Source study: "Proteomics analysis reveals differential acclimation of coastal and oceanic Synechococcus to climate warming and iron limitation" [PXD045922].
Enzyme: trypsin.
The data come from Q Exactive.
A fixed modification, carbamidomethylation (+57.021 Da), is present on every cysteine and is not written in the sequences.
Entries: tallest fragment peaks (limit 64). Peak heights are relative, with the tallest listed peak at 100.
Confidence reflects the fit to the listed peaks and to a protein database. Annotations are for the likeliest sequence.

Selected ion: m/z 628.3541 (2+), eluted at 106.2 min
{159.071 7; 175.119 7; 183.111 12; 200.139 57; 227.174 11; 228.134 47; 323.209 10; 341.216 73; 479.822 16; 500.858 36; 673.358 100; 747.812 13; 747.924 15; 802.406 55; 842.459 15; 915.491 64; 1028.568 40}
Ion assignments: y1 +R 175.119; y7 802.406; y8 +L 915.491; y9 +L 1028.568; b2 +NL 228.134; b3 +L 341.216; b3-H2O 323.209; a2 200.139; internal LL 227.174
Proposed peptide: NLLLQVLDDGR
Estimated confidence: leaning